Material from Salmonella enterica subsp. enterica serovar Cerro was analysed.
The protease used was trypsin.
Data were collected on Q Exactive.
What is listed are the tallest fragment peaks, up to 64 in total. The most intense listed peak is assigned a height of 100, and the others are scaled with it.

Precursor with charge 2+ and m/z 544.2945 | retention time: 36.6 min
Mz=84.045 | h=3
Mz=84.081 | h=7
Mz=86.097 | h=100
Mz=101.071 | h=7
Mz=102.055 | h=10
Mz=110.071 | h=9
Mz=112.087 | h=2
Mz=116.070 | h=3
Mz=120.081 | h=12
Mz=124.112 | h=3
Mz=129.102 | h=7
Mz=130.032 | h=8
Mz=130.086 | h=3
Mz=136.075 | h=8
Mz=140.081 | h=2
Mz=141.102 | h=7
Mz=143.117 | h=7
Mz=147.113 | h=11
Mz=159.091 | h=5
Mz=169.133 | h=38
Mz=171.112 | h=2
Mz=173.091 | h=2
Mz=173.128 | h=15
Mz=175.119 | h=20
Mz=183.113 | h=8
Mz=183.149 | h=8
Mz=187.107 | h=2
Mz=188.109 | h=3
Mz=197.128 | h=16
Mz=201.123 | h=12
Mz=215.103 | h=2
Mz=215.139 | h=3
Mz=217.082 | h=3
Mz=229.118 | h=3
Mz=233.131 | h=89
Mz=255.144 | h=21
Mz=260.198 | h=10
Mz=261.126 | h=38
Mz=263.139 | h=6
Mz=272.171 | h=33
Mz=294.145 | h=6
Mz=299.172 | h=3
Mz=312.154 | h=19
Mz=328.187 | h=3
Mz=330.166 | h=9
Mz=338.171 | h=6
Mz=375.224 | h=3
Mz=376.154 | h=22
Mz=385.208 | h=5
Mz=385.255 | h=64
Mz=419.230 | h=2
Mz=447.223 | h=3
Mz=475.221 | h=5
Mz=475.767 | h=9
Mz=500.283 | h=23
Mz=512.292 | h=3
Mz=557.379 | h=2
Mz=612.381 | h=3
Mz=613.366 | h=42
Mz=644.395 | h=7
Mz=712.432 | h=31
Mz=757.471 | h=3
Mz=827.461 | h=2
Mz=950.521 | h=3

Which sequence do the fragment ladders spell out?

The precursor sits at m/z 544.2945 with charge 2+, so the neutral mass is 1086.574 Da.

Beginning at water plus a proton (19.018), read the y ions from the C-terminus:
y1 175.119: +156.101 = R
y2 272.171: +97.052 = P
y3 385.255: +113.084 = L/I
y4 500.283: +115.028 = D
y5 613.366: +113.083 = L/I
y6 712.432: +99.066 = V
y7 827.461: +115.029 = D
Taking the last y ion from MH+ leaves 260.12 = maybe L/I + M(+15.99), or P + Y; order not shown

b series, reading in from the N-terminus, initial value a proton (1.007):
b2 261.126: +260.119 = maybe L/I + M(+15.99), or P + Y; order not shown
b3 376.154: +115.028 = D
b4 475.221: +99.067 = V

These steps get as far as (260.119 Da)DVLDLPR, leaving the gaps open. L stands for leucine or isoleucine, which have the same mass.

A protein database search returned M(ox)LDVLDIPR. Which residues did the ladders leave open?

M(ox)L weighs 260.119, for the gap of 260.119.
Whole peptide: calculated 1086.574 Da, measured 1086.574.

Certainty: 99%
Labelled peaks:
m/z 86.097: imm(L/I)
m/z 112.087: imm(R-NH3)
m/z 175.119: y_1
m/z 187.107: internal DV-CO
m/z 197.128: b_2-CH4SO
m/z 201.123: internal LD-CO
m/z 215.103: internal DV
m/z 229.118: internal LD
m/z 233.131: a_2
m/z 255.144: y_2-NH3
m/z 261.126: b_2
m/z 272.171: y_2
m/z 312.154: b_3-CH4SO
m/z 328.187: internal LDV
m/z 376.154: b_3
m/z 385.255: y_3
m/z 447.223: a_4
m/z 475.221: b_4
m/z 500.283: y_4
m/z 512.292: precursor-CH4SO^2
m/z 613.366: y_5
m/z 712.432: y_6
m/z 827.461: y_7